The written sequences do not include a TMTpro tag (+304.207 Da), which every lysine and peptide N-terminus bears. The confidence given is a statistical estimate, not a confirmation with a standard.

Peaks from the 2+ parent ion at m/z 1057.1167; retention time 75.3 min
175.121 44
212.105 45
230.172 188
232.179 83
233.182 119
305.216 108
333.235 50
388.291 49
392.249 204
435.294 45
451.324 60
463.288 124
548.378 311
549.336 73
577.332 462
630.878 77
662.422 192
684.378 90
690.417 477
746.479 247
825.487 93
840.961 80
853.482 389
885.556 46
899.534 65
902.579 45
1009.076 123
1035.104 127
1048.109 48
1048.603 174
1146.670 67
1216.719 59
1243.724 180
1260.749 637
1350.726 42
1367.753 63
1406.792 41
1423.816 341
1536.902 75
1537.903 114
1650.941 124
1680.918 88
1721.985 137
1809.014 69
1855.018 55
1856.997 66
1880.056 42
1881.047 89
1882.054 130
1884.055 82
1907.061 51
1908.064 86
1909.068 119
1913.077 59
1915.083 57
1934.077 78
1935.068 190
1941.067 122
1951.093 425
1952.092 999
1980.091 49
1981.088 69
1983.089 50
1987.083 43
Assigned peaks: {"y1": 451.324, "y2": 548.378, "y4": 746.479, "y5": 902.579, "y8": 1260.749, "y8(2+)": 630.878, "y9": 1423.816, "y10": 1536.902, "y11": 1650.941, "y12": 1721.985, "b1": 392.249, "b2": 463.288, "b3": 577.332, "b4": 690.417, "b5": 853.482, "b9": 1367.753, "b9(2+)": 684.378, "y5-NH3": 885.556, "y7-NH3": 1146.670, "y8-NH3": 1243.724, "y9-NH3": 1406.792, "b9-NH3": 1350.726, "a2": 435.294, "a3": 549.336, "a4": 662.422, "a5": 825.487, "p-H2O(2+)": 1048.109, "p-NH3(2+)": 1048.603, "PN internal": 212.105, "cleaved tag": 305.216, "y10 isotope": 1537.903}
Rank 1: SANIYPNFRPTPK (confidence 0.99)
Intensity explained: 56%; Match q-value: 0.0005; Protein: NADH dehydrogenase [ubiquinone] 1 beta subcomplex subunit 4 (Ndufb4, Q9CQC7); Organism: Mus musculus; Precursor neutral mass: 2112.219 Da

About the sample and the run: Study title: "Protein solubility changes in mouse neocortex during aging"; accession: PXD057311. Sample: Mus musculus. Experimental condition: run type: fraction series; material: neocortex; fraction: basic pH fraction 20. Proteolysis was carried out with trypsin. Mass spectrometer Orbitrap Exploris 480, fragmentation HCD.